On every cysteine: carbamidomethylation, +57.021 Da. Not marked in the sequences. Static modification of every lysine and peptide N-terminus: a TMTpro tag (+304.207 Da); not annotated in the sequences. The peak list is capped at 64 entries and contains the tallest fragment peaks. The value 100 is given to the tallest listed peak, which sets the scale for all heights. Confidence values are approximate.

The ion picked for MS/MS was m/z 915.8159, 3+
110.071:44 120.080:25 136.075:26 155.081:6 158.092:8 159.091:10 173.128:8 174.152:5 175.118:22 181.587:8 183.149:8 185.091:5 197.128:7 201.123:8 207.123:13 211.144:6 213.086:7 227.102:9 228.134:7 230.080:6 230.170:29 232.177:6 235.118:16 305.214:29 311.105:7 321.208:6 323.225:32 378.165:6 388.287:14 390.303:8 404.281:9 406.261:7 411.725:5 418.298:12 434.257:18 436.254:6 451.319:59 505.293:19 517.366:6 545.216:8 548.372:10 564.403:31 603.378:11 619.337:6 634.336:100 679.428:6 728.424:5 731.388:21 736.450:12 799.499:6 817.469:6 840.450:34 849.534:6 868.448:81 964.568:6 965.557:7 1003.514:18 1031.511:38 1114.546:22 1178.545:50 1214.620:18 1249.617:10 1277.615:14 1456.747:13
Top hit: EAEPHYM[Oxidation]VLEYVDLGDLK, probability 99%
Mods: oxidation on M7; Chemical formula: C112[13C]14H195N23[15N]4O38S; Precursor error: +1.1 ppm; Matched intensity: 66%; Cleavages seen: 14 of 17; Precursor neutral mass: 2744.426 Da; Order not shown by the fragments: L9-V12
Peak identities:
110.071  imm H
136.075  imm Y
207.123  internal PH-CO
227.102  internal EP
235.118  internal PH
305.214  intact tag
311.105  internal YM[Oxidation]
378.165  internal YVD
406.261  a(1)
434.257  b(1)
451.319  y(1)
505.293  b(2)
545.216  internal PHYM[Oxidation]
564.403  y(2)
634.336  b(3)
679.428  y(3)
731.388  b(4)
736.450  y(4)
840.450  a(5)
849.534  y(5)
868.448  b(5)
964.568  y(6)
1003.514  a(6)
1031.511  b(6)
1114.546  b(7)-CH4SO
1178.545  b(7)
1249.617  a(8)
1277.615  b(8)

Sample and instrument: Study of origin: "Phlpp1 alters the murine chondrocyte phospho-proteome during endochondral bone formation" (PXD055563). Species: Mus musculus. Digested with trypsin. Instrument for these spectra: Orbitrap Fusion Lumos.